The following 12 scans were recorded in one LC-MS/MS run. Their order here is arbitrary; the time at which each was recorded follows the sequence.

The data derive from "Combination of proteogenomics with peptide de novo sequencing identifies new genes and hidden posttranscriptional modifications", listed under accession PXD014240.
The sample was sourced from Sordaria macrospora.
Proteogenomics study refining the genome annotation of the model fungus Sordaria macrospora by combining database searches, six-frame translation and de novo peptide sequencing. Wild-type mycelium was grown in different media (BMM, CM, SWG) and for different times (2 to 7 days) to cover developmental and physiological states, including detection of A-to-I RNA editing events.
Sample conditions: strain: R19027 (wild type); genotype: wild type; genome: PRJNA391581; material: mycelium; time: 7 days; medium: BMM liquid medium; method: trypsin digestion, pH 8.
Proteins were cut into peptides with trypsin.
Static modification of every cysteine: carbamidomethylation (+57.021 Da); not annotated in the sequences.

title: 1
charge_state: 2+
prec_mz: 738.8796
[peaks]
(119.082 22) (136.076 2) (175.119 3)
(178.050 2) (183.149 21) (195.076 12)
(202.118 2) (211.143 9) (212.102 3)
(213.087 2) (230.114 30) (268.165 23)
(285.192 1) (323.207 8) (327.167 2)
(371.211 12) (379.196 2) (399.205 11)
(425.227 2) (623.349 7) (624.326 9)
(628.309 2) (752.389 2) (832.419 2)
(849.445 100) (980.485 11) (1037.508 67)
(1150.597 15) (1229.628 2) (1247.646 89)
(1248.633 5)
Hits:
1) TQPLGMPESFTLR (99%)
Fragment assignments: y1 = 175.12; int(PL-CO) = 183.15; a2 = 202.12; int(PL) = 211.14; b2-H2O = 212.10; b2-NH3 = 213.09; b2 = 230.11; int(PLG) = 268.17; b3 = 327.17; int(PLGM) = 399.21; y7++ = 425.23; y5 = 623.35; y11++ = 624.33; b6 = 628.31; y6 = 752.39; y7-NH3 = 832.42; y7 = 849.45; y8 = 980.49; y9 = 1037.51; y10 = 1150.60; y11-H2O = 1229.63; y11 = 1247.65
RT: 62.4 min

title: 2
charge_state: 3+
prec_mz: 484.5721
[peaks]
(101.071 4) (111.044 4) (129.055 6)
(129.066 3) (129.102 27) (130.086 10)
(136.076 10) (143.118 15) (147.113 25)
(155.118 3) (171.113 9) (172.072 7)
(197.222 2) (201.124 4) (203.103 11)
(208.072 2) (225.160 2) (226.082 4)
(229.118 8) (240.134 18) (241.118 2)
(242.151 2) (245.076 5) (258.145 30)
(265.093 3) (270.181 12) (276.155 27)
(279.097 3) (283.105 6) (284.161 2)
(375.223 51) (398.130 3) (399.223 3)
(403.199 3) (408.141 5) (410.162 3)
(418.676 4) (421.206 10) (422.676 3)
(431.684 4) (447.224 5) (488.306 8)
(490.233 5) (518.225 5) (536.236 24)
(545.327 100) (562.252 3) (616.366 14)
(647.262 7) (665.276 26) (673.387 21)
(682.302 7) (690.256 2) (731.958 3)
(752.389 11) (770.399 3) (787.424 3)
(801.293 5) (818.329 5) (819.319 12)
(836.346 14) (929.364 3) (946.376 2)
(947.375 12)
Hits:
1) KEYDENGAGIVEK (99%)
Fragment assignments: int(GA-CO) = 101.07; int(GA) = 129.07; y1-H2O = 129.10; y1-NH3 = 130.09; immonium Y = 136.08; int(GI-CO) = 143.12; y1 = 147.11; int(GI) = 171.11; int(NG) = 172.07; int(VE-CO) = 201.12; int(VE) = 229.12; b2-H2O = 240.13; b2-NH3 = 241.12; int(AGI) = 242.15; int(DE) = 245.08; b2 = 258.15; int(GIV) = 270.18; y2 = 276.16; int(YD) = 279.10; y3 = 375.22; int(GIVE) = 399.22; b3-H2O = 403.20; int(EYD) = 408.14; b7-NH3++ = 410.16; b7++ = 418.68; b3 = 421.21; y4 = 488.31; b4-H2O = 518.23; b4 = 536.24; y5 = 545.33; y6 = 616.37; b5-H2O = 647.26; b5 = 665.28; y7 = 673.39; y8-NH3 = 770.40; y8 = 787.42; b7-H2O = 818.33; b7-NH3 = 819.32; b7 = 836.35; b9-NH3 = 947.38
RT: 13.3 min

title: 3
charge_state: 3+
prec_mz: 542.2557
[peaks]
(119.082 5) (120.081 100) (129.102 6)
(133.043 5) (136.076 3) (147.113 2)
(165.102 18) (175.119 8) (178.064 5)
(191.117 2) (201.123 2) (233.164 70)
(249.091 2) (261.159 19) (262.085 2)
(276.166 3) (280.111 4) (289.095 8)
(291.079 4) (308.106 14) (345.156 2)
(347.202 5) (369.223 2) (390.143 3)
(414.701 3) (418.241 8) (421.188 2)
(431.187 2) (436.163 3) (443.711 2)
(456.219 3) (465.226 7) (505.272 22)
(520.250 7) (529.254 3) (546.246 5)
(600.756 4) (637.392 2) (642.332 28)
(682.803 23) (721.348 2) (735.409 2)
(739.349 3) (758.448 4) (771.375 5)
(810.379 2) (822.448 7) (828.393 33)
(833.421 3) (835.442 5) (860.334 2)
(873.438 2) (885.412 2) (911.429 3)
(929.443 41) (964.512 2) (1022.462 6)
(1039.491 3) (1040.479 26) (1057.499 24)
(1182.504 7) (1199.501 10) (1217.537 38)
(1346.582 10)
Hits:
1) FLFCQTGEHSAATR (99%)
Fragment assignments: immonium F = 120.08; immonium C(cam) = 133.04; y3-H2O++ = 165.10; y1 = 175.12; a2 = 233.16; b2 = 261.16; y2 = 276.17; int(FC-CO) = 280.11; int(CQ) = 289.10; int(FC) = 308.11; y3 = 347.20; int(CQT) = 390.14; y8++ = 414.70; y4 = 418.24; int(LFC) = 421.19; int(FCQ) = 436.16; y9-H2O++ = 456.22; y9++ = 465.23; y5 = 505.27; y10-H2O++ = 520.25; y10++ = 529.25; y11-NH3++ = 600.76; y6 = 642.33; y12++ = 682.80; y13++ = 739.35; y7 = 771.38; y8-H2O = 810.38; y8 = 828.39; y9-H2O = 911.43; y9 = 929.44; y10-H2O = 1039.49; y10-NH3 = 1040.48; y10 = 1057.50; y11 = 1217.54; y12-H2O = 1346.58
RT: 28.8 min

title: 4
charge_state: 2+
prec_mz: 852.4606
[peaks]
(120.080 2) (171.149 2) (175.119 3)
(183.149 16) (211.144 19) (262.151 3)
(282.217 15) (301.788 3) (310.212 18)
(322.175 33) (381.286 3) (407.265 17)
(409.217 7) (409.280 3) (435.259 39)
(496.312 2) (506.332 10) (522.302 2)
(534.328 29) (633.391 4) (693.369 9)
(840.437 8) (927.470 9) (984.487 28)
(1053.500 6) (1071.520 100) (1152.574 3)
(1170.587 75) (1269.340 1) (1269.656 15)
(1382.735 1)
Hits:
1) [-17.0265]-QIPLVVSGSFGNIFSR (99%)
Fragment assignments: immonium F = 120.08; y1 = 175.12; int(IP-CO) = 183.15; int(IP) = 211.14; y2 = 262.15; int(PLV) = 310.21; b3 = 322.18; a4 = 407.27; y3 = 409.22; int(PLVV) = 409.28; b4 = 435.26; int(PLVVS) = 496.31; a5 = 506.33; y4 = 522.30; b5 = 534.33; b6 = 633.39; y6 = 693.37; y7 = 840.44; y8 = 927.47; y9 = 984.49; y10-H2O = 1053.50; y10 = 1071.52; y11-H2O = 1152.57; y11 = 1170.59; y12 = 1269.66; y13 = 1382.74
RT: 119.7 min

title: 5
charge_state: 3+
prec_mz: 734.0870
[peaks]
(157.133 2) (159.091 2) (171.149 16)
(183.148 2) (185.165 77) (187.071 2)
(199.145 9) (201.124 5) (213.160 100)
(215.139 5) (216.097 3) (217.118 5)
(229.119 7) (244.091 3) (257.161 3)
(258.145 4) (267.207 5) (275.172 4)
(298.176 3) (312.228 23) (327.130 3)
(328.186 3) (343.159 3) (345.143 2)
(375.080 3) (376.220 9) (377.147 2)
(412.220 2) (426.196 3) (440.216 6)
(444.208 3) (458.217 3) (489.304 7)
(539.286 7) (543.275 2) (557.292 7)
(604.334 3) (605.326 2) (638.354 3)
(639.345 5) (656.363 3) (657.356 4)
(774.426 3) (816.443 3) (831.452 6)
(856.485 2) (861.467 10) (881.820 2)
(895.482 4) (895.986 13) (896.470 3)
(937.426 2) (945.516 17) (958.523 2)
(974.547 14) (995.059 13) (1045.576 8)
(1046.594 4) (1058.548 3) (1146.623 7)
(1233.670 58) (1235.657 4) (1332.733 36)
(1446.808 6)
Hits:
1) VLVVENTLVSTALKEDITQK (99%)
Fragment assignments: int(VV-CO) = 171.15; a2 = 185.17; int(VV) = 199.15; int(VE-CO) = 201.12; b2 = 213.16; int(TL) = 215.14; int(NT) = 216.10; int(VE) = 229.12; int(EN) = 244.09; y2-H2O = 257.16; y2-NH3 = 258.15; y2 = 275.17; b3 = 312.23; int(ENT-H2O) = 327.13; int(VVE) = 328.19; int(VEN) = 343.16; int(ENT) = 345.14; y3 = 376.22; int(VENT) = 444.21; y4 = 489.30; y5 = 604.33; b16++ = 856.49; y7 = 861.47; y16++ = 895.48; y8 = 974.55; y10 = 1146.62; y11 = 1233.67; y12 = 1332.73
RT: 68.6 min

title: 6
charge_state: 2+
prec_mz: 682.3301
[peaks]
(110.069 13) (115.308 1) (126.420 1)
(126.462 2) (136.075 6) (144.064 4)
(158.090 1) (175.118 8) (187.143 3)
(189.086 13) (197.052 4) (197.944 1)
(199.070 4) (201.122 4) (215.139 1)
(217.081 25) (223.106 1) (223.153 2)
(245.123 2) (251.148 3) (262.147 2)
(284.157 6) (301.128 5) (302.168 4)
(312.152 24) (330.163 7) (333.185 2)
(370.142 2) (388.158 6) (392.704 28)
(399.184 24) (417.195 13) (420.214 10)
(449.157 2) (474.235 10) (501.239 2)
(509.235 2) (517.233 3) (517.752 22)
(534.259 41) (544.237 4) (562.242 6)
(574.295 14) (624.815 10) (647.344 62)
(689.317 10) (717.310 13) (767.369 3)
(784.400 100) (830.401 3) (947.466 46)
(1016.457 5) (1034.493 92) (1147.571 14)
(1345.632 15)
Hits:
1) DTISYHLNSASR (90%)
Fragment assignments: immonium H = 110.07; immonium Y = 136.08; y1-NH3 = 158.09; y1 = 175.12; int(TI-CO) = 187.14; a2 = 189.09; b2-H2O = 199.07; int(IS) = 201.12; int(TI) = 215.14; b2 = 217.08; int(HL-CO) = 223.15; y2-NH3 = 245.12; int(HL) = 251.15; y2 = 262.15; int(YH) = 301.13; a3 = 302.17; b3-H2O = 312.15; b3 = 330.16; y3 = 333.19; int(SYH) = 388.16; y7++ = 392.70; b4-H2O = 399.18; b4 = 417.20; y4 = 420.21; y8++ = 474.24; int(ISYH) = 501.24; y9-NH3++ = 509.24; y5-NH3 = 517.23; y9++ = 517.75; y5 = 534.26; b5-H2O = 562.24; y10++ = 574.30; y11++ = 624.82; y6 = 647.34; a6 = 689.32; b6 = 717.31; y7-NH3 = 767.37; y7 = 784.40; b7 = 830.40; y8 = 947.47; y9 = 1034.49; y10 = 1147.57
RT: 23.7 min

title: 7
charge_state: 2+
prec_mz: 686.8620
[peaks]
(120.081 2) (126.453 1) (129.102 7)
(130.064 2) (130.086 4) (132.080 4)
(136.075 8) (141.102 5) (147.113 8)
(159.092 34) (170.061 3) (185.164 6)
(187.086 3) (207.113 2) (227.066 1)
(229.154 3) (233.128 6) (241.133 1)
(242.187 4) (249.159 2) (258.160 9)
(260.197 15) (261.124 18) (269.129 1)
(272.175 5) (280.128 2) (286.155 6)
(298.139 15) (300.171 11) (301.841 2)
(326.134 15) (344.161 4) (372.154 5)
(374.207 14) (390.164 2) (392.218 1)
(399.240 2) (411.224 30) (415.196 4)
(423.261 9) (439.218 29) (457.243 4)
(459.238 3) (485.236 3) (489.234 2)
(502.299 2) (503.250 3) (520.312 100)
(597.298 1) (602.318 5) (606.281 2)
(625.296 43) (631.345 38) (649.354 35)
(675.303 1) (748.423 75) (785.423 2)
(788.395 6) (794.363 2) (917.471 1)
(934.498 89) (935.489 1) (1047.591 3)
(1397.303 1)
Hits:
1) [-17.0265]-QDVIWVEPYLK (99%)
Fragment assignments: y1-H2O = 129.10; y1-NH3 = 130.09; immonium Y = 136.08; y1 = 147.11; immonium W = 159.09; b2 = 227.07; int(PY-CO) = 233.13; y2-H2O = 242.19; int(WV-CO) = 258.16; y2 = 260.20; int(PY) = 261.12; int(IW-CO) = 272.18; int(WV) = 286.16; a3 = 298.14; int(IW) = 300.17; b3 = 326.13; int(EPY-H2O) = 372.15; int(PYL) = 374.21; int(EPY) = 390.16; int(VIW) = 399.24; a4 = 411.22; int(WVE) = 415.20; y3 = 423.26; b4 = 439.22; y7-NH3++ = 459.24; int(VEPY) = 489.23; y4-H2O = 502.30; int(EPYL) = 503.25; y4 = 520.31; a5 = 597.30; b5 = 625.30; y10++ = 631.35; y5 = 649.35; y6 = 748.42; y7-NH3 = 917.47; y7 = 934.50; y8 = 1047.59
RT: 97.0 min

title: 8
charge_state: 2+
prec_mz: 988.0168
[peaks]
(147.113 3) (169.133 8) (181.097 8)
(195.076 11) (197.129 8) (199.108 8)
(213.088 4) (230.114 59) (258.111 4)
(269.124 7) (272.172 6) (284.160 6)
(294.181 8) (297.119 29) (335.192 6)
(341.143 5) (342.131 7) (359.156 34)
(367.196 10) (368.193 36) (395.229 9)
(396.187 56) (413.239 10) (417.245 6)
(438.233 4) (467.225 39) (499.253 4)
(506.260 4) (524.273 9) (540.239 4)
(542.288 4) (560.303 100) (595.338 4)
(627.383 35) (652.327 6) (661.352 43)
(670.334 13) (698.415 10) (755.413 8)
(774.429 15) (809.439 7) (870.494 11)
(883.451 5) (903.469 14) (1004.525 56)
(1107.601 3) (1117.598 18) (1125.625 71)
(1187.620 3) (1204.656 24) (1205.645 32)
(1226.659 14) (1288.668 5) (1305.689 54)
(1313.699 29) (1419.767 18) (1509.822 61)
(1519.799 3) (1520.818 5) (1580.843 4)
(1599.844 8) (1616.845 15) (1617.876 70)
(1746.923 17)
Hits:
1) TQEPTITSITELTPQTSK (99%)
Fragment assignments: y1 = 147.11; int(PT-H2O) = 181.10; int(PT) = 199.11; b2-NH3 = 213.09; b2 = 230.11; y3 = 335.19; b3-H2O = 341.14; b3-NH3 = 342.13; b3 = 359.16; int(PTIT) = 413.24; y5-H2O = 542.29; y5 = 560.30; b6-H2O = 652.33; y6 = 661.35; b6 = 670.33; y7 = 774.43; y8 = 903.47; y9 = 1004.53; y10 = 1117.60; y11-NH3 = 1187.62; y12-NH3 = 1288.67; y12 = 1305.69; y15-NH3 = 1599.84
RT: 60.5 min

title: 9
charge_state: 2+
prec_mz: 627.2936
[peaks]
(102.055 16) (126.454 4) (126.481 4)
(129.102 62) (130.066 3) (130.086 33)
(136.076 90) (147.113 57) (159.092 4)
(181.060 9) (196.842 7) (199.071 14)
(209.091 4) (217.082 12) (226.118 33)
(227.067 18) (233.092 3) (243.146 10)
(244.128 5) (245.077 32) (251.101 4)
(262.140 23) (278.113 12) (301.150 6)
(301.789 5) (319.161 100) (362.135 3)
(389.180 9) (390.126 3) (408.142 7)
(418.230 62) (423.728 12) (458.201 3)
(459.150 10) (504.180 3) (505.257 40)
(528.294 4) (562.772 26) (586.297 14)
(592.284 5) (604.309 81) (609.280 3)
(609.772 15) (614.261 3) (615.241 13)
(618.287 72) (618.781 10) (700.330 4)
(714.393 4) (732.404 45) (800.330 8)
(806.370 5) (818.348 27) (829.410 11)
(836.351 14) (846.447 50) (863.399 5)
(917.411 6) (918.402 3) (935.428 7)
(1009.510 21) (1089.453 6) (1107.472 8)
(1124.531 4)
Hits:
1) EDYNKWVGDK (99%)
Fragment assignments: a1 = 102.06; y1-H2O = 129.10; y1-NH3 = 130.09; immonium Y = 136.08; y1 = 147.11; immonium W = 159.09; a2 = 217.08; b2-H2O = 227.07; int(NK) = 243.15; y2-H2O = 244.13; b2 = 245.08; y2 = 262.14; int(YN) = 278.11; y3-H2O = 301.15; y3 = 319.16; b3-H2O = 390.13; b3 = 408.14; y4 = 418.23; y7++ = 423.73; int(WVGD) = 458.20; y8++ = 505.26; int(NKWV) = 528.29; y9++ = 562.77; y5-H2O = 586.30; int(YNKW) = 592.28; y5 = 604.31; p-H2O++ = 618.29; p-NH3++ = 618.78; y6-H2O = 714.39; y6 = 732.40; b6-H2O = 818.35; b6 = 836.35; y7 = 846.45; b7-H2O = 917.41; b7-NH3 = 918.40; b7 = 935.43; y8 = 1009.51; b9-H2O = 1089.45; b9 = 1107.47; y9 = 1124.53
RT: 21.4 min

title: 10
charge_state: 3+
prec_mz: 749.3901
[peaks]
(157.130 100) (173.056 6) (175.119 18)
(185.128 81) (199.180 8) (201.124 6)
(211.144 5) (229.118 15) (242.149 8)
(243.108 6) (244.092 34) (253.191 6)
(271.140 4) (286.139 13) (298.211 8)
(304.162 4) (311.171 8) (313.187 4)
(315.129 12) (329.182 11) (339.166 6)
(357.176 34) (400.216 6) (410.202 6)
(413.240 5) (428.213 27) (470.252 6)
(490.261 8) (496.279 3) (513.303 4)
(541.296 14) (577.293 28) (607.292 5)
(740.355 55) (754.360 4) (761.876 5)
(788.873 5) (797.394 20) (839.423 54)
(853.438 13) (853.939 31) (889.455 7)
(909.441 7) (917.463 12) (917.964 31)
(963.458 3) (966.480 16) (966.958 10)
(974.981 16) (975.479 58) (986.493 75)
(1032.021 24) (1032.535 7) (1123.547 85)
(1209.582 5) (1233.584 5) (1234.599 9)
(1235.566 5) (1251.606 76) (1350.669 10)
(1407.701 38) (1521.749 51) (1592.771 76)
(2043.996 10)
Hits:
1) ALIDGAIANGVQHFVYSSVER (99%)
Fragment assignments: a2 = 157.13; int(DG) = 173.06; y1 = 175.12; b2 = 185.13; int(ID-CO) = 201.12; int(ID) = 229.12; int(GAI) = 242.15; int(ANG) = 243.11; int(DGA) = 244.09; int(NGV) = 271.14; int(IDG) = 286.14; b3 = 298.21; y2 = 304.16; int(GAIA) = 313.19; int(IDGA) = 357.18; b4 = 413.24; b5 = 470.25; y4 = 490.26; a6 = 513.30; b6 = 541.30; y5 = 577.29; y6 = 740.36; y7 = 839.42; y15++ = 853.44; y17++ = 917.46; y18++ = 974.98; y8 = 986.49; y9 = 1123.55; y10-H2O = 1233.58; y10-NH3 = 1234.60; y10 = 1251.61; y11 = 1350.67; y12 = 1407.70; y13 = 1521.75; y14 = 1592.77; y19-H2O = 2044.00
RT: 78.2 min

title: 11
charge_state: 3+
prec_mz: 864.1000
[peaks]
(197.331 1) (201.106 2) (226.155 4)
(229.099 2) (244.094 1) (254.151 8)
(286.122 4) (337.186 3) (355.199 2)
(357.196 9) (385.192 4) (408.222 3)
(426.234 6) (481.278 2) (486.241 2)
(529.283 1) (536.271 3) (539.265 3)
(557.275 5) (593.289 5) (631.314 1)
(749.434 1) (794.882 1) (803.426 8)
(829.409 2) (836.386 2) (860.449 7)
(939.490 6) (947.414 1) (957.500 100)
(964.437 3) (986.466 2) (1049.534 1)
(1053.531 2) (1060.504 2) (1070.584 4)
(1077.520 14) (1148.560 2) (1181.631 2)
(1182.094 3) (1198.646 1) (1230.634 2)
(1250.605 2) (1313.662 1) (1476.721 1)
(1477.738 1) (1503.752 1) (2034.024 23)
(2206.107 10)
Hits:
1) MPGVTAPSGTSKYDQIPGPLGSQSSK (99%)
Fragment assignments: a2 = 201.11; b2 = 229.10; int(DQ) = 244.09; int(PGV) = 254.15; b3 = 286.12; int(PGVT) = 355.20; a4 = 357.20; b4 = 385.19; int(PGVTA) = 426.23; b5 = 486.24; a6 = 529.28; y5 = 536.27; b6-H2O = 539.27; b6 = 557.28; y6 = 593.29; y8 = 803.43; y9 = 860.45; y10-H2O = 939.49; y10 = 957.50; b11 = 986.47; y11 = 1070.58; y12-NH3 = 1181.63; y12 = 1198.65; y13 = 1313.66; y14 = 1476.72; y20 = 2034.02; y22 = 2206.11
RT: 49.6 min

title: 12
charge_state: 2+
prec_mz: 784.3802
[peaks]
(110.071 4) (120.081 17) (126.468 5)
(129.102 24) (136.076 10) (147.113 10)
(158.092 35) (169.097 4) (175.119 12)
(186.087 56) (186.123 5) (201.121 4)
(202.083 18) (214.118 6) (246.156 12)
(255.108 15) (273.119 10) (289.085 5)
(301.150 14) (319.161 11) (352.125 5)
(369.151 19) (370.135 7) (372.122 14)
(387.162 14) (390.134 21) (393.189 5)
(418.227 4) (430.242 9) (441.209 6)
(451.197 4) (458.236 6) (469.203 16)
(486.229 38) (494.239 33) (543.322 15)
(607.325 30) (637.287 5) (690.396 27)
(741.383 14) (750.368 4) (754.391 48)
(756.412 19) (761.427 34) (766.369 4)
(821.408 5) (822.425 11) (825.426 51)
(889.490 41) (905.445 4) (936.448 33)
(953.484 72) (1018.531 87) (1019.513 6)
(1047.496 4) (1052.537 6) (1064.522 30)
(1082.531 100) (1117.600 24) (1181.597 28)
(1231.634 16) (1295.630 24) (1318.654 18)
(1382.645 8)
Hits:
1) NASNVEQAFLTM[+15.9949]AR (99%)
Fragment assignments: immonium F = 120.08; a2 = 158.09; y1 = 175.12; b2 = 186.09; int(NV-CO) = 186.12; int(SN) = 202.08; int(NV) = 214.12; y2 = 246.16; b3-H2O = 255.11; b3 = 273.12; int(SNV) = 301.15; b4-H2O = 369.15; b4-NH3 = 370.14; b4 = 387.16; y3 = 393.19; y4-CH4SO = 430.24; a5 = 458.24; b5-NH3 = 469.20; b5 = 486.23; y4 = 494.24; y5-CH4SO = 543.32; y5 = 607.33; y6-CH4SO = 690.40; y6 = 754.39; y7-CH4SO = 761.43; y7 = 825.43; y8-CH4SO = 889.49; y8 = 953.48; y9-CH4SO = 1018.53; y9-H2O = 1064.52; y9 = 1082.53; y10-CH4SO = 1117.60; y10 = 1181.60; y11-CH4SO = 1231.63; y11 = 1295.63
RT: 60.6 min